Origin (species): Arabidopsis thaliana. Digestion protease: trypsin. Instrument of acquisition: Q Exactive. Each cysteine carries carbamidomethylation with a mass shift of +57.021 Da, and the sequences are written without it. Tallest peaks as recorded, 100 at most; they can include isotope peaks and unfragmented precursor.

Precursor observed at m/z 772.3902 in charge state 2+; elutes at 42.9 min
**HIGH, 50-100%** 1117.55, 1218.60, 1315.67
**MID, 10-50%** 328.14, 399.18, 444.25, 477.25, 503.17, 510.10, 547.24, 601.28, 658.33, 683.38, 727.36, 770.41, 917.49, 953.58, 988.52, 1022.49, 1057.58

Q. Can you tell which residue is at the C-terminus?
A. K, lysine.

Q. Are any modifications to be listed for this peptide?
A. Negative.

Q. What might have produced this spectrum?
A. DIPTEAFSFEIFK 99%

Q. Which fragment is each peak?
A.
m/z 601.28: y10-NH3++
m/z 658.33: y11++
m/z 683.38: y5
m/z 770.41: y6
m/z 917.49: y7
m/z 988.52: y8
m/z 1117.55: y9
m/z 1218.60: y10
m/z 1315.67: y11